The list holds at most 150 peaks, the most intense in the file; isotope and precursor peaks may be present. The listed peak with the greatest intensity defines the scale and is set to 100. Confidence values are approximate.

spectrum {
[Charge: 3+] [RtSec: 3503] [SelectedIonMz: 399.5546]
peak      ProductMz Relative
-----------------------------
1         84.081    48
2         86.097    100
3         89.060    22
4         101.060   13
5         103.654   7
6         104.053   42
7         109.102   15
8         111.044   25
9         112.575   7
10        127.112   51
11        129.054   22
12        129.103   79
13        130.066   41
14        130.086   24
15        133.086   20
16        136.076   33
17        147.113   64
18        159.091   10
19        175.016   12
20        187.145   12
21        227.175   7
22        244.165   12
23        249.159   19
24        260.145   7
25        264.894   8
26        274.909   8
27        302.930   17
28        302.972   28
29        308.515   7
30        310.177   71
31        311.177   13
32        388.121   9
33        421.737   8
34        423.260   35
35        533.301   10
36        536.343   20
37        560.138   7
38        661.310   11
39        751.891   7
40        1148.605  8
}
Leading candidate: MKWTNLLYK 99%
Formula: C57H89N13O13S
Calculated mass: 1195.6424 Da
Source protein: Surfeit locus protein 6 (SURF6, O75683)
Neutral mass: 1195.642 Da
Residues the ladder does not order: W3-N5
Annotation: 84.081 = immonium K-NH3 | 86.097 = immonium L/I | 104.053 = immonium M | 129.103 = y1-H2O+ | 130.086 = y1-NH3+ | 136.076 = immonium Y | 147.113 = y1+ | 159.091 = immonium W | 227.175 = int. LL | 260.145 = b2+ | 310.177 = y2+ | 311.177 = y2+ iso1 | 423.260 = y3+ | 533.301 = y8++ | 536.343 = y4+ | 661.310 = b5+

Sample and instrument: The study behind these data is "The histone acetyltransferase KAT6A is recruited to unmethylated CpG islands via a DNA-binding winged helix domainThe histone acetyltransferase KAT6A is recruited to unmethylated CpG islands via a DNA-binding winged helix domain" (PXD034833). Source species: Homo sapiens. Recorded for this sample: strain: HEK293; material: cells; extract: FLAG immunoprecipitation. The proteins underwent trypsin digestion. These are HCD spectra acquired on Q Exactive HF.